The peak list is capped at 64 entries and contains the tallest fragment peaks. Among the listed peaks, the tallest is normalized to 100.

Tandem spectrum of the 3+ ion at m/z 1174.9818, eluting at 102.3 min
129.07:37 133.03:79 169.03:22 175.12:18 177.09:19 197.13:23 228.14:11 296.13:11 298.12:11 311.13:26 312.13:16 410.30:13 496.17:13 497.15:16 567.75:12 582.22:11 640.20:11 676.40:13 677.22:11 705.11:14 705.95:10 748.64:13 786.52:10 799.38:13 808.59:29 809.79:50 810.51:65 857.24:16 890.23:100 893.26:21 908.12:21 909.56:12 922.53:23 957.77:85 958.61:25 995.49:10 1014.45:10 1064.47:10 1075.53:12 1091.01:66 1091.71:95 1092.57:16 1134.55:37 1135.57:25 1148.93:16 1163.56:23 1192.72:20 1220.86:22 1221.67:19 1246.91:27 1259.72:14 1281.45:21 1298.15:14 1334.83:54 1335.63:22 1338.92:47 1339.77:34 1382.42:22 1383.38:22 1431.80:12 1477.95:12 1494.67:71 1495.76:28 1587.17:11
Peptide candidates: none found
Neutral mass: 3521.924 Da

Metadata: Enzymatic digestion was performed using trypsin. Instrument used: Orbitrap Fusion. Fragmentation used: HCD. Expect fragment mass errors of up to 0.5 m/z.